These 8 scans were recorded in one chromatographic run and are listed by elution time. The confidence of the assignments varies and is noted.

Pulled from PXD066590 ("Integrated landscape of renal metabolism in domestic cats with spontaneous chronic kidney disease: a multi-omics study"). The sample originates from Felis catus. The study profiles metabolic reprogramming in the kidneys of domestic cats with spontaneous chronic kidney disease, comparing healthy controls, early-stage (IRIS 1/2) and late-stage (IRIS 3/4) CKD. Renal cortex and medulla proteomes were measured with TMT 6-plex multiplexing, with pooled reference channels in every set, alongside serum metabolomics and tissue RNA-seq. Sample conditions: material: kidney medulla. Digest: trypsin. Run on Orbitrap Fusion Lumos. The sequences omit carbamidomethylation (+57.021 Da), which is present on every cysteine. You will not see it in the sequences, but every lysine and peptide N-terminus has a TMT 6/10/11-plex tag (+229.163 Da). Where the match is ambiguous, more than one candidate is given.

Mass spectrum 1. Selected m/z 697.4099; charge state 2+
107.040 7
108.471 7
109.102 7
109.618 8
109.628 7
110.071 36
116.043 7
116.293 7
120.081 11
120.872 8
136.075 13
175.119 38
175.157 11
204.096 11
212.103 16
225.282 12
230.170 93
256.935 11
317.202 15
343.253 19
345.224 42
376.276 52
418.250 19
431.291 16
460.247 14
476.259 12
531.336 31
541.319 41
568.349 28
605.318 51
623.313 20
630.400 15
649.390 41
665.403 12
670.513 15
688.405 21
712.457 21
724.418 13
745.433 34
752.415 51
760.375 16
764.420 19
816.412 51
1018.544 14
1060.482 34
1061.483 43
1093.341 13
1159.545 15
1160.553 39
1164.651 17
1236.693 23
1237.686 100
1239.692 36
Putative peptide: STIVDCLK, probability 0.99
Theoretical neutral mass: 1392.8052 Da
Bonds covered: 6 of 7
Protein's organism: Felis catus
Precursor neutral mass: 1392.805 Da
Stretches of unproven order: C6-L7
Fragment matches: 230.170 cleaved tag; 317.202 b1; 376.276 y1; 418.250 b2; 531.336 b3; 630.400 b4; 649.390 y3; 688.405 parent-H2O²⁺; 745.433 b5; 764.420 y4; 1018.544 b7
Likely also present: IM(+15.99)DPNIVGNEHYDVAR (3+), giving 175.119 y1; 345.224 y3; 605.318 b3; 623.313 y5; 760.375 y6; 816.412 b5; 1060.482 y9; 1159.545 y10

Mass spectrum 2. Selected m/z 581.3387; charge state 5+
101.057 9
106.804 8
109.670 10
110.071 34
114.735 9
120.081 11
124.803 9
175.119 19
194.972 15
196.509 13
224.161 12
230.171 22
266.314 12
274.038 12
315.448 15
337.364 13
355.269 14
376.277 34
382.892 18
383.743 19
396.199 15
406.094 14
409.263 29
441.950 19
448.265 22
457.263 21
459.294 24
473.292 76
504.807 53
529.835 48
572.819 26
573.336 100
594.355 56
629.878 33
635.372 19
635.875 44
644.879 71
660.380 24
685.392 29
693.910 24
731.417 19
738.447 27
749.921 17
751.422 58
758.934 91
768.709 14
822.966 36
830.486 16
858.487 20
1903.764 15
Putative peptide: TEKQLETIDQLHLEYAKR, probability 0.99
Theoretical neutral mass: 2901.6532 Da
Bonds covered: 13 of 17
Protein's organism: Felis catus
Precursor neutral mass: 2901.657 Da
Stretches of unproven order: T1-K3, Y15-K17
Fragment matches: 110.071 immonium H; 175.119 y1; 230.171 cleaved tag; 383.743 y4²⁺; 409.263 b3²⁺; 448.265 y5²⁺; 457.263 int. LETI; 473.292 b4²⁺; 504.807 y6²⁺; 529.835 b5²⁺; 573.336 y7²⁺; 594.355 b6²⁺; 629.878 y8²⁺; 635.875 b7-H2O²⁺; 644.879 b7²⁺; 685.392 y9-NH3²⁺; 693.910 y9²⁺; 751.422 y10²⁺; 758.934 b9²⁺; 822.966 b10²⁺; 858.487 y12²⁺

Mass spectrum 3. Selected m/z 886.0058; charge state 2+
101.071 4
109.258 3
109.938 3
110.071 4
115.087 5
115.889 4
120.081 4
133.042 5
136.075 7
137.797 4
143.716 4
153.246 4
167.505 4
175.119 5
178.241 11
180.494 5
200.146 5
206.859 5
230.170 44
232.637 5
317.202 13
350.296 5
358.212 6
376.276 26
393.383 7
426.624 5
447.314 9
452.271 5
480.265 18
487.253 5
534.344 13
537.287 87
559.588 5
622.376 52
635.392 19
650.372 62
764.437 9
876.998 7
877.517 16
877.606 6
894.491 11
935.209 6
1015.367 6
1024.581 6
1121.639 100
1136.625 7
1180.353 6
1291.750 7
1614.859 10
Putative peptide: SYGIPFIETSAK, probability 0.99
Theoretical neutral mass: 1769.9969 Da
Bonds covered: 11 of 11
Protein's organism: Felis catus
Precursor neutral mass: 1769.997 Da
Stretches of unproven order: none
Fragment matches: 120.081 immonium F; 136.075 immonium Y; 230.170 cleaved tag; 317.202 b1; 358.212 int. IPF; 376.276 y1; 447.314 y2; 452.271 a2; 480.265 b2; 487.253 int. PFIE; 534.344 y3; 537.287 b3; 622.376 a4; 635.392 y4; 650.372 b4; 764.437 y5; 876.998 parent-H2O²⁺; 877.517 y6; 894.491 b6; 1024.581 y7; 1121.639 y8; 1136.625 b8; 1291.750 y10

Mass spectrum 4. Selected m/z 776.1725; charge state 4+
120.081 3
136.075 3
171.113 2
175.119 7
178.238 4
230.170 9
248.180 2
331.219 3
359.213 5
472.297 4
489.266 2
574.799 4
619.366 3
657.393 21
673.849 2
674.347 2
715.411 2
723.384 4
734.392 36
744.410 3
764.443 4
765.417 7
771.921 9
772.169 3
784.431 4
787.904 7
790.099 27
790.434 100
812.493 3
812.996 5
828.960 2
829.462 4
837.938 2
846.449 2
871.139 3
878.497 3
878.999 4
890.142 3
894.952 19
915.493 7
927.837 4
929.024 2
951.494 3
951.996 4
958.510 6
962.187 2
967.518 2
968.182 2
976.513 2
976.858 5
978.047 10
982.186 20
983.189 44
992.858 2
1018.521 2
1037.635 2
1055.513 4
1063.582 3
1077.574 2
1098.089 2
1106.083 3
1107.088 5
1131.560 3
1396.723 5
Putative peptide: EIFDSRGNPTVEVDLYTSKGLFR, probability 0.99
Theoretical neutral mass: 3100.6599 Da
Bonds covered: 14 of 22
Protein's organism: Felis catus
Precursor neutral mass: 3100.661 Da
Stretches of unproven order: S5-R6, G7-N8, V13-D14, T17-F22
Fragment matches: 120.081 immonium F; 136.075 immonium Y; 175.119 y1; 230.170 cleaved tag; 331.219 a1; 359.213 b1; 472.297 b2; 489.266 b6²⁺; 574.799 b8²⁺; 619.366 b3; 657.393 y9²⁺; 673.849 b10²⁺; 674.347 b10²⁺+i; 723.384 b11²⁺; 734.392 b4; 764.443 y11²⁺; 771.921 parent-NH3⁴⁺; 772.169 parent-NH3⁴⁺+i; 787.904 b12²⁺; 790.099 y19³⁺; 828.960 y12²⁺; 829.462 y12²⁺+i; 878.497 y13²⁺; 878.999 y13²⁺+i; 894.952 b14²⁺; 929.024 y14²⁺; 951.494 b15²⁺; 951.996 b15²⁺+i; 1037.635 y7; 1131.560 b8-NH3

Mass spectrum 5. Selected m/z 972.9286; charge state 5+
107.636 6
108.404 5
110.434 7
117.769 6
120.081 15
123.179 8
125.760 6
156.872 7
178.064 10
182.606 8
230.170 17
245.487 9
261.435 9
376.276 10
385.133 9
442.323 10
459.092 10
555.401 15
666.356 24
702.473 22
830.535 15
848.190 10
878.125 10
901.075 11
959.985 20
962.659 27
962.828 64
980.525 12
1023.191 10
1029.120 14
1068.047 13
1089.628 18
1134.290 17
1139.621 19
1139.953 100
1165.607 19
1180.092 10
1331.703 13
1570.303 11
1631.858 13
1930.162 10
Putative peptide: VLIFQEENEIPASVFVKEPVSSPAEEKEELADENK, probability 0.90
Theoretical neutral mass: 4859.6144 Da
Bonds covered: 9 of 34
Protein's organism: Felis catus
Precursor neutral mass: 4859.607 Da
Stretches of unproven order: V1-L2, E6-E9, P11-E18, P19-S22, P23-N34
Fragment matches: 120.081 immonium F; 230.170 cleaved tag; 376.276 y1; 442.323 b2; 555.401 b3; 702.473 b4; 830.535 b5; 980.525 y13²⁺; 1139.621 y25³⁺; 1165.607 y17²⁺; 1331.703 b9

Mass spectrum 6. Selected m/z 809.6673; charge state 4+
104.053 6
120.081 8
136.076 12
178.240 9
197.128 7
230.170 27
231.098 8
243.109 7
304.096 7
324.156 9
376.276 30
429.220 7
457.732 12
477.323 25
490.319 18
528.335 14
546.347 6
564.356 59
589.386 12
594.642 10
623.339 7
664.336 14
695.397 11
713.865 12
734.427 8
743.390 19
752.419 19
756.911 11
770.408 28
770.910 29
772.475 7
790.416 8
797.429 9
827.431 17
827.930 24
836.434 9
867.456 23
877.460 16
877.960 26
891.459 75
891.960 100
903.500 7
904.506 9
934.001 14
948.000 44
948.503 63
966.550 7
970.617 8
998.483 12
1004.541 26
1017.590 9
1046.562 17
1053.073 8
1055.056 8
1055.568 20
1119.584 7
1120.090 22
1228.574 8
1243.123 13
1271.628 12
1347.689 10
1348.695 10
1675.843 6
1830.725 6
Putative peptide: GGNIGDGGGAADRVINQILTEMDGMSTK, probability 0.99
Theoretical neutral mass: 3234.6379 Da
Bonds covered: 15 of 27
Protein's organism: Felis catus
Precursor neutral mass: 3234.640 Da
Stretches of unproven order: G1-D6, G7-R13, M22-D23
Fragment matches: 104.053 immonium M; 230.170 cleaved tag; 231.098 int. TE; 243.109 int. NQ; 304.096 int. MDG; 376.276 y1; 477.323 y2; 546.347 y3-H2O; 564.356 y3; 664.336 b13²⁺; 695.397 y4; 713.865 b14²⁺; 743.390 b6; 752.419 y5; 770.408 b15²⁺; 770.910 b15²⁺+i; 827.431 b16²⁺; 827.930 b16²⁺+i; 891.459 b17²⁺; 891.960 b17²⁺+i; 948.000 b18²⁺; 948.503 b18²⁺+i; 998.483 y7; 1004.541 b19²⁺; 1046.562 b20-NH3²⁺; 1055.056 b20²⁺; 1119.584 b21²⁺; 1228.574 y9

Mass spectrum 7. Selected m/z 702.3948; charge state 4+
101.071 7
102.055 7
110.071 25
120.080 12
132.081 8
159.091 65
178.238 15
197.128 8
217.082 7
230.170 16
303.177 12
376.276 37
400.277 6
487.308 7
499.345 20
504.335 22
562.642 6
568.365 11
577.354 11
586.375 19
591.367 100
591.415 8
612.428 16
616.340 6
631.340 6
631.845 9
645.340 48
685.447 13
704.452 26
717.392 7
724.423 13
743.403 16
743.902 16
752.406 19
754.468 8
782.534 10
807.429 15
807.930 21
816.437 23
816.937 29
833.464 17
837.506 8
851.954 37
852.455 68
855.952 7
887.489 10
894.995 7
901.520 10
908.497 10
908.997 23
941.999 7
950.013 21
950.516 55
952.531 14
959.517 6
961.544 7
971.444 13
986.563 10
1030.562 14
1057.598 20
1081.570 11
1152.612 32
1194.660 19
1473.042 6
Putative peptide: AYIFIDEAHITQALTWLSQK, probability 0.99
Theoretical neutral mass: 2805.5471 Da
Bonds covered: 15 of 19
Protein's organism: Felis catus
Precursor neutral mass: 2805.550 Da
Stretches of unproven order: A1-I3, I10-T11, T15-W16
Fragment matches: 101.071 immonium Q; 102.055 immonium E; 110.071 immonium H; 120.080 immonium F; 159.091 immonium W; 230.170 cleaved tag; 376.276 y1; 487.308 y2-NH3; 504.335 y2; 577.354 b3; 591.367 y3; 645.340 b9²⁺; 704.452 y4; 724.423 b4; 743.403 b11-H2O²⁺; 743.902 b11-H2O²⁺+i; 752.406 b11²⁺; 807.429 b12-H2O²⁺; 807.930 b12-H2O²⁺+i; 816.437 b12²⁺; 816.937 b12²⁺+i; 837.506 b5; 851.954 b13²⁺; 852.455 b13²⁺+i; 908.497 b14²⁺; 950.013 b15-H2O²⁺; 952.531 b6; 1081.570 b7; 1152.612 b8
Likely also present: VAVSVSEELGTTLVHAVAVTVVDGAR (4+), giving 303.177 y3; 400.277 b2; 499.345 b3; 586.375 b4; 616.340 y6; 685.447 b5; 717.392 y7; 887.489 y9; 901.520 b7; 986.563 y10; 1030.562 b8; 1057.598 y11; 1194.660 y12

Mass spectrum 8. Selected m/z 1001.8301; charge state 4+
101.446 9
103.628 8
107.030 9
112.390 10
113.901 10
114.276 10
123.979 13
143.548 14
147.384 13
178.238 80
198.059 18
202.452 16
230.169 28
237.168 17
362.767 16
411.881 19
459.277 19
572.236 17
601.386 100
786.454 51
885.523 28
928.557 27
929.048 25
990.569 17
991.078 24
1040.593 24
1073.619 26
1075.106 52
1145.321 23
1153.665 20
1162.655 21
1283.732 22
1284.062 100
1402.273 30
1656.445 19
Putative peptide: TGAIVDVPVGEELLGRVVDALGNAIDGKGPIGSK, probability 0.60
Precursor neutral mass: 4003.291 Da
Fragment matches: 230.169 cleaved tag; 459.277 b3; 601.386 y8²⁺; 786.454 b6; 885.523 b7; 928.557 y15²⁺; 1040.593 y27³⁺; 1073.619 y28³⁺; 1075.106 b19²⁺; 1402.273 b26²⁺